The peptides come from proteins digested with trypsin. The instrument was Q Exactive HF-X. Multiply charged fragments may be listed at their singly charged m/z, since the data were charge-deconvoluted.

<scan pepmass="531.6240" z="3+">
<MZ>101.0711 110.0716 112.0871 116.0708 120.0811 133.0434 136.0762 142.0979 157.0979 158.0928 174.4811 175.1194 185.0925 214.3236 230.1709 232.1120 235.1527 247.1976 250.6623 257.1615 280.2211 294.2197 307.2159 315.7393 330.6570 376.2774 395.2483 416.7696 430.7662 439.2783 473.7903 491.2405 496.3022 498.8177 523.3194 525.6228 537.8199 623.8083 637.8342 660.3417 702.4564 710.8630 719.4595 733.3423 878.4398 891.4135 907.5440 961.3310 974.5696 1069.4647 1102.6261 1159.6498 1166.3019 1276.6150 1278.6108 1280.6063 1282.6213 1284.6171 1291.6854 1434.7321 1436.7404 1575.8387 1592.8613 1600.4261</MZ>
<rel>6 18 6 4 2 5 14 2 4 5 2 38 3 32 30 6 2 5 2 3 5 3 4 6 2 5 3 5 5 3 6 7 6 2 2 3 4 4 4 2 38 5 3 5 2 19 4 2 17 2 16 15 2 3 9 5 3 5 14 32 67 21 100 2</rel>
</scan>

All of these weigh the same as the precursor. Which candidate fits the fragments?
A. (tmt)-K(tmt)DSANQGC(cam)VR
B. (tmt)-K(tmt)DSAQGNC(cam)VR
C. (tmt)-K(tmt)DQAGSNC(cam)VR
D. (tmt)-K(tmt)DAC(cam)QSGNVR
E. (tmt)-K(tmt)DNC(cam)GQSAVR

A. Ion matches (b and y): 12 for A, 9 for B, 6 for C, 5 for D and 5 for E.

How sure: high, 99%
Ion assignments:
- Imm-Q, 101.0711
- Imm-R-NH3, 112.0871
- Imm-C(cam), 133.0434
- y1-NH3, 158.0928
- y1, 175.1194
- tag ion, 230.1709
- y2-NH3, 257.1615
- b1^2+, 294.2197
- b3^2+, 395.2483
- b4^2+, 430.7662
- y4, 491.2405
- precursor-H2O^3+, 525.6228
- b8^2+, 660.3417
- b2, 702.4564
- y6, 733.3423
- y8, 891.4135
- b5, 974.5696
- b6, 1102.6261
- b7, 1159.6498
- precursor, 1592.8613